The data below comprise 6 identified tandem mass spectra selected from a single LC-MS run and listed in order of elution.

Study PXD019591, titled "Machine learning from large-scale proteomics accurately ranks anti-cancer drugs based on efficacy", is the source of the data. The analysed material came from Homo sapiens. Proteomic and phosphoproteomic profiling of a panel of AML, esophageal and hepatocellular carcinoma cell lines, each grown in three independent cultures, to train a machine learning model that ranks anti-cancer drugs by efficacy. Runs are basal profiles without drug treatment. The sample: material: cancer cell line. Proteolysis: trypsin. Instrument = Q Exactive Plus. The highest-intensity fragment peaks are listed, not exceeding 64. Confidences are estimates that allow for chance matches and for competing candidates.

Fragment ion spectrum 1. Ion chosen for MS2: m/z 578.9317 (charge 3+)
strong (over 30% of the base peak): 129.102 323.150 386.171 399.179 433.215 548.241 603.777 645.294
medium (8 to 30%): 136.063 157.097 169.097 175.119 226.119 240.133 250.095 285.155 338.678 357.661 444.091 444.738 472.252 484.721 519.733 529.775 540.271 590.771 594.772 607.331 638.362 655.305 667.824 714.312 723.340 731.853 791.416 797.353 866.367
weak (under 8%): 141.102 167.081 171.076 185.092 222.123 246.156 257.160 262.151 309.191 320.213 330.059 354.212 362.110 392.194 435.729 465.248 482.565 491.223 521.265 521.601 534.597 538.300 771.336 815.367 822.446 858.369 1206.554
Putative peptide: GVQKPAGPSTS(ph)PDGNSR
Confidence: secure, 98%
Also possible: n/a
Formula: C67H112N23O29P | Precursor mass error: -0.1 ppm | Protein's organism: Homo sapiens | Neutral mass: 1733.773 Da
Labelled peaks:
  129.102 a2
  157.097 b2
  175.119 y1
  226.119 int PAG
  257.160 a3
  262.151 y2
  285.155 b3
  323.150 y6^2+
  354.212 int QKP
  357.661 y7-H3PO4^2+
  433.215 y4
  548.241 y5
  638.362 b7
  645.294 y6
  714.312 y7-H3PO4
  731.853 b16-H3PO4^2+
  815.367 y8-H3PO4
  822.446 b9

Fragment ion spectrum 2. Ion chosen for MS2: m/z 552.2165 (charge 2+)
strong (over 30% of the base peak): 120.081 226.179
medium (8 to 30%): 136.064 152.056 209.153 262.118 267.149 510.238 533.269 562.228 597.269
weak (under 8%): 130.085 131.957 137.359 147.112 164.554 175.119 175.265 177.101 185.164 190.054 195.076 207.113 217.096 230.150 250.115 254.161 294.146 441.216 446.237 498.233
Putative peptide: GGFFSS(ph)FM(ox)K
Confidence: probable, 90%
Also possible: GGFFS(ph)SFM(ox)K (outside chance, 10%)
The doubt is over which residue is modified.
Formula: C48H67N10O16PS | Precursor mass error: -0.9 ppm | Protein's organism: Homo sapiens | Neutral mass: 1102.418 Da
Labelled peaks, assuming the first:
  120.081 imm F
  130.085 y1-NH3
  147.112 y1
  230.150 y2-CH4SO
  262.118 b3
  294.146 y2
  441.216 y3
  510.238 y4-H3PO4
  597.269 y5-H3PO4

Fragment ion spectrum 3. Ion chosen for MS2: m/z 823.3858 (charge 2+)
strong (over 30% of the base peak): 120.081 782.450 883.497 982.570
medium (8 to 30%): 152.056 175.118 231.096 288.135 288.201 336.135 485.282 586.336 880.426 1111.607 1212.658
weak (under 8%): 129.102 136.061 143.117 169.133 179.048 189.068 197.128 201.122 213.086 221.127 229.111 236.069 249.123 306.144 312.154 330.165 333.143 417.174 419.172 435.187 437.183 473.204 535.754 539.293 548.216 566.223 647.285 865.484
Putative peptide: MGFTEVTPVTGAS(ph)LR
Confidence: probable, 95%
Also possible: n/a
Formula: C68H113N18O25PS | Precursor mass error: -0.7 ppm | Protein's organism: Homo sapiens | Neutral mass: 1644.757 Da
Labelled peaks:
  120.081 imm F
  169.133 int PV-CO
  175.118 y1
  189.068 b2
  197.128 int PV
  201.122 int VT
  213.086 int TE-H2O
  221.127 int FT-CO
  231.096 int TE
  249.123 int FT
  288.135 int GFT-H2O
  288.201 y2
  306.144 int GFT
  312.154 int TEV-H2O
  330.165 int TEV
  336.135 b3
  419.172 b4-H2O
  435.187 int GFTE
  437.183 b4
  485.282 y5-H3PO4
  548.216 b5-H2O
  566.223 b5
  647.285 b6-H2O
  782.450 y8-H3PO4
  880.426 y8
  883.497 y9-H3PO4
  982.570 y10-H3PO4
  1111.607 y11-H3PO4
  1212.658 y12-H3PO4

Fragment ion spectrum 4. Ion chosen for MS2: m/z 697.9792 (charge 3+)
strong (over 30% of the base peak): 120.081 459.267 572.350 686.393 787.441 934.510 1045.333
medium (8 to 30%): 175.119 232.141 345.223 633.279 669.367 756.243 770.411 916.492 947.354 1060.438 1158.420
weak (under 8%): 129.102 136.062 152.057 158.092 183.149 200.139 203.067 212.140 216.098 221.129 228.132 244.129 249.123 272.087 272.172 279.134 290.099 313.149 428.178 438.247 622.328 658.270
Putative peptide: KDS(ph)DTESSDLFTNLNLGR
Confidence: probable, 85%
Also possible: KDSDT(ph)ESSDLFTNLNLGR (outside chance, 10%)
The doubt is over which residue is modified.
Formula: C83H135N24O37P | Precursor mass error: +0.0 ppm | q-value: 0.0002 | Protein's organism: Homo sapiens | Neutral mass: 2090.916 Da
Labelled peaks, assuming the first:
  120.081 imm F
  158.092 y1-NH3
  175.119 y1
  200.139 int NL-CO
  203.067 int SD
  216.098 int TN
  221.129 int FT-CO
  228.132 int NL
  232.141 y2
  244.129 b2
  249.123 int FT
  272.087 int SSD-H2O
  290.099 int SSD
  313.149 b3-H3PO4
  345.223 y3
  428.178 b4-H3PO4
  459.267 y4
  572.350 y5
  658.270 b6-H3PO4
  669.367 y6-NH3
  686.393 y6
  756.243 b6
  770.411 y7-NH3
  787.441 y7
  916.492 y8-H2O
  934.510 y8
  947.354 b9-H3PO4
  1045.333 b9
  1060.438 b10-H3PO4
  1158.420 b10

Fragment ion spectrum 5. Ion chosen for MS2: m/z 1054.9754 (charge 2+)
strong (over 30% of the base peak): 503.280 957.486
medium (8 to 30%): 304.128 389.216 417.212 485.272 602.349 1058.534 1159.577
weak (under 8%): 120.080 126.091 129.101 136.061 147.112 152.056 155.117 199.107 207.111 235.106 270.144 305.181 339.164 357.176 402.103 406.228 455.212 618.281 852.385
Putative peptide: SFS(ph)LSSNFTTPEEVPTGTK
Confidence: probable, 90%
Also possible: n/a
Formula: C89H138N21O36P | Precursor mass error: +0.5 ppm | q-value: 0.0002 | Protein's organism: Homo sapiens | Neutral mass: 2107.936 Da
Labelled peaks:
  120.080 imm F
  129.101 y1-H2O
  147.112 y1
  199.107 int TP
  207.111 a2
  235.106 b2
  304.128 b3-H3PO4
  305.181 y3
  357.176 int PTGT
  402.103 b3
  406.228 y4
  417.212 b4-H3PO4
  455.212 int PEEV
  485.272 y5-H2O
  503.280 y5
  602.349 y6
  852.385 b8-H3PO4
  957.486 y9
  1058.534 y10
  1159.577 y11

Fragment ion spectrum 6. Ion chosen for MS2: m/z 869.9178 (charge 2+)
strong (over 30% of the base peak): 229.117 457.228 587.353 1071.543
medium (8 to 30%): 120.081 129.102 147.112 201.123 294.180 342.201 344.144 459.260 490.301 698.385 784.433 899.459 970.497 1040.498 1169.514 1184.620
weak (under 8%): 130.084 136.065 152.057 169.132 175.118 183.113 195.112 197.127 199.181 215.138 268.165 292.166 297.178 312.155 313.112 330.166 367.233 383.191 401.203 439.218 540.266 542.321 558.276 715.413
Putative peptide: LDLDLTADS(ph)QPPVFK
Confidence: secure, 99%
Also possible: n/a
Formula: C75H120N17O28P | Precursor mass error: -0.9 ppm | Protein's organism: Homo sapiens | Neutral mass: 1737.821 Da
Labelled peaks:
  120.081 imm F
  129.102 y1-H2O
  130.084 y1-NH3
  147.112 y1
  169.132 int PV-CO
  195.112 int PP
  197.127 int PV
  201.123 a2
  215.138 int LT
  229.117 b2
  294.180 y2
  312.155 int DLT-H2O
  330.166 int DLT
  342.201 b3
  344.144 int DLD
  401.203 int DLTA
  439.218 b4-H2O
  457.228 b4
  490.301 y4
  587.353 y5
  698.385 y6-NH3
  715.413 y6
  784.433 y7-H3PO4
  899.459 y8-H3PO4
  970.497 y9-H3PO4
  1071.543 y10-H3PO4
  1169.514 y10
  1184.620 y11-H3PO4